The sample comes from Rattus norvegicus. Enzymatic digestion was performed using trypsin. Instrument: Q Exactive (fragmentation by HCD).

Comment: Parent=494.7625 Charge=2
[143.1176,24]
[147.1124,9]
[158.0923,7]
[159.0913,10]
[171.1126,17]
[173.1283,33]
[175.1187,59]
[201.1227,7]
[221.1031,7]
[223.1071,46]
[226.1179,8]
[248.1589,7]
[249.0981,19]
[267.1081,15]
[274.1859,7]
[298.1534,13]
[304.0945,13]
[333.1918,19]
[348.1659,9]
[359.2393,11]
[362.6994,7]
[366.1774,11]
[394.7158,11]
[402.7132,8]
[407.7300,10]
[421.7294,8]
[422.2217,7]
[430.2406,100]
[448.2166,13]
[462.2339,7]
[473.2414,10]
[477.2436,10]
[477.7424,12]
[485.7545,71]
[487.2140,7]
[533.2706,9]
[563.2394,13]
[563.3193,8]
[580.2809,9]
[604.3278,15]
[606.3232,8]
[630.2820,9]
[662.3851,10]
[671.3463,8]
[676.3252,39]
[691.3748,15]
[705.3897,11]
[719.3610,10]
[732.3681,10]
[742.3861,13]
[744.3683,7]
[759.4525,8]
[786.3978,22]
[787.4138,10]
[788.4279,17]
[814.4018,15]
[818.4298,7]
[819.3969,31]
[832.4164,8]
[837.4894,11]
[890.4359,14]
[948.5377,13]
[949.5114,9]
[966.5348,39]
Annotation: 175.1187 [y1], 359.2393 [y3], 430.2406 [y7++], 267.1081 [b2], 366.1774 [b3], 630.2820 [b5], 814.4018 [b7], 158.0923 [y1-NH3], 606.3232 [y5-NH3], 705.3897 [y6-NH3], 421.7294 [y7-NH3++], 249.0981 [b2-H2O], 348.1659 [b3-H2O], 485.7545 [p-H2O++]
Peptide: EHVIEALR + a sodium ion in place of a proton (+21.982 Da) (site open)
Match confidence: 0.90
Runners-up: nothing close
Precursor neutral mass: 987.510 Da